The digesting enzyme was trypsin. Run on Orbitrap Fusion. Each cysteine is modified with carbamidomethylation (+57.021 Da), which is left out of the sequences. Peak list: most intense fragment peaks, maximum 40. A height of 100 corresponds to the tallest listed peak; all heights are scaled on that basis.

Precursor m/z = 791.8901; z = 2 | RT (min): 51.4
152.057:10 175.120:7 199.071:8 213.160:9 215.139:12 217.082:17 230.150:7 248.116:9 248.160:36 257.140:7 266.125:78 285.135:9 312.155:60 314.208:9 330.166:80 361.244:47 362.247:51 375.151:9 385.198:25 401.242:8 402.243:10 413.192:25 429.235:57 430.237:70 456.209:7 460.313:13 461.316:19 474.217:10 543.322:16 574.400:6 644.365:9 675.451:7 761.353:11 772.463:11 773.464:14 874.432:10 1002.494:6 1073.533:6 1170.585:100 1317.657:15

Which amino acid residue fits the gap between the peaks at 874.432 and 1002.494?
That is a gap of 128.062, so it matches glutamine (Q) (residue mass 128.059).

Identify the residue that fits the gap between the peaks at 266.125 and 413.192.
Here the gap is 147.067, a match for phenylalanine (F) with its residue mass of 147.068.

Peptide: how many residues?
Length: 15 residues.

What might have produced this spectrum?
  AGHFPAQLSGGEQQR: firm, 99%

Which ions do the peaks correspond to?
{"1170.585": "y11", "266.125": "b3", "385.198": "a4", "413.192": "b4", "1317.657": "y12", "761.353": "y7", "874.432": "y8", "248.116": "b3-H2O", "175.120": "y1", "1073.533": "y10", "1002.494": "y9"}

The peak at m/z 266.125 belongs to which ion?
m/z: 266.125 | Ion: b3 | Description: the first 3 residues (AGH), charge 1+

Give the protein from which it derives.
ABC transporter, ATP-binding protein (SPO1495, Q5LTB9, Ruegeria pomeroyi), residues 134 to 148.

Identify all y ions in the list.
y1, y7, y8, y9, y10, y11 and y12.

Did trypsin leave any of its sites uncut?
Missed cleavages: none.